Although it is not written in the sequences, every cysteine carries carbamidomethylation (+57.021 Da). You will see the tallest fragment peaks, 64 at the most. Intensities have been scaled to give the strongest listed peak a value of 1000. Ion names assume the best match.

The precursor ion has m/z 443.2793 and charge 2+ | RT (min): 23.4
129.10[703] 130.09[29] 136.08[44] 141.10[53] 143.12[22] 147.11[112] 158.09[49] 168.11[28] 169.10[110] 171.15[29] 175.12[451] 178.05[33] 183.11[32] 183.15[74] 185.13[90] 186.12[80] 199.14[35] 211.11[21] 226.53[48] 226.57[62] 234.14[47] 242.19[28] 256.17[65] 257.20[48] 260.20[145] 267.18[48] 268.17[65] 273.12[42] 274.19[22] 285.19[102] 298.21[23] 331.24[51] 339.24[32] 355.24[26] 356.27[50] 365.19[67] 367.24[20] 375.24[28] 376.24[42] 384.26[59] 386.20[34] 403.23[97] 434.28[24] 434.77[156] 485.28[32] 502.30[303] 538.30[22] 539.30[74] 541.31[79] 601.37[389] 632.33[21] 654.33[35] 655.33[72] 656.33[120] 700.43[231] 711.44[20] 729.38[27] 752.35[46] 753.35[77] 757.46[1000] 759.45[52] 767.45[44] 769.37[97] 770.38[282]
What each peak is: 175.12 is y1+ +R, 403.23 is y3+ +LD, 502.30 is y4+ +V, 601.37 is y5+ +V, 700.43 is y6+ +V, 757.46 is y7+ +G, 186.12 is b2+ +KG, 285.19 is b3+ +V, 384.26 is b4+ +V, 711.44 is b7+ +VLD, 158.09 is y1-NH3+, 273.12 is y2-NH3+, 386.20 is y3-NH3+, 168.11 is b2-H2O+, 169.10 is b2-NH3+, 267.18 is b3-H2O+, 268.17 is b3-NH3+, 367.24 is b4-NH3+, 257.20 is a3+, 356.27 is a4+, 434.28 is parent-H2O++, 434.77 is parent-NH3++, 171.15 is internal VV-CO, 199.14 is internal VV, 256.17 is internal GVV, 298.21 is internal VVV, 355.24 is internal GVVV
Ranked matches:
1) KGVVVLDR, 99%
Modifications: none | Mass error: -0.3 ppm | Cleavages seen: 6 of 7 | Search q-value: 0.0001 | Protein match: Pyruvate synthase subunit PorA (Ferpe_1201, H9UCP6) | Residues: 314-321 | Protein's organism: Fervidobacterium pennivorans | Neutral mass: 884.544 Da | Order taken from the database: L6-D7

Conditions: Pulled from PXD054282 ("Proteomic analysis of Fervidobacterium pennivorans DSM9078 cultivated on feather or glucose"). Sample from Fervidobacterium pennivorans DSM 9078. Sample conditions: strain: DSM 9078; genome: CP003260. Protein cleavage by trypsin. Spectrometer: Orbitrap Exploris 480.